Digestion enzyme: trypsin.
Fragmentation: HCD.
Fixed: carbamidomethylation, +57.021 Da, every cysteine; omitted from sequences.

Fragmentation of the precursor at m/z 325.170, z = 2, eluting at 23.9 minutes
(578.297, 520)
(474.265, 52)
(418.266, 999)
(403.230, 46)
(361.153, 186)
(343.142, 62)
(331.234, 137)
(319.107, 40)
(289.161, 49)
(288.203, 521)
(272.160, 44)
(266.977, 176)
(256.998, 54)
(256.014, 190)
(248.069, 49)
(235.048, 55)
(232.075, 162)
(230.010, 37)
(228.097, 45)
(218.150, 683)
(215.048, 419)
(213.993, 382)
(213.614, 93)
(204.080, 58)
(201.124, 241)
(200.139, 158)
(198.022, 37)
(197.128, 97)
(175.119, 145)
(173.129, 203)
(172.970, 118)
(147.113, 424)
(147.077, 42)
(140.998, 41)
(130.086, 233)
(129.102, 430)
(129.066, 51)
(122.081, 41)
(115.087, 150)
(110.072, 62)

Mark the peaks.
129.102,y1-H2O
130.086,y1-NH3
147.113,y1
200.139,y2-H2O
201.124,y2-NH3
204.080,a2
218.150,y2
232.075,b2
248.069,int CS
272.160,int SLA
319.107,b3
331.234,y3
343.142,int CSL-H2O
361.153,int CSL
418.266,y4
578.297,y5

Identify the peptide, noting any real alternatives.
ACSLAK (99%)

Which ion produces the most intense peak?
m/z 418.266, ion y4, the last 4 residues (SLAK), charge 1+.

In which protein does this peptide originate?
14-3-3 protein beta/alpha (YWHAB, P31946), residues 190 to 195 (shared; other genes: 1).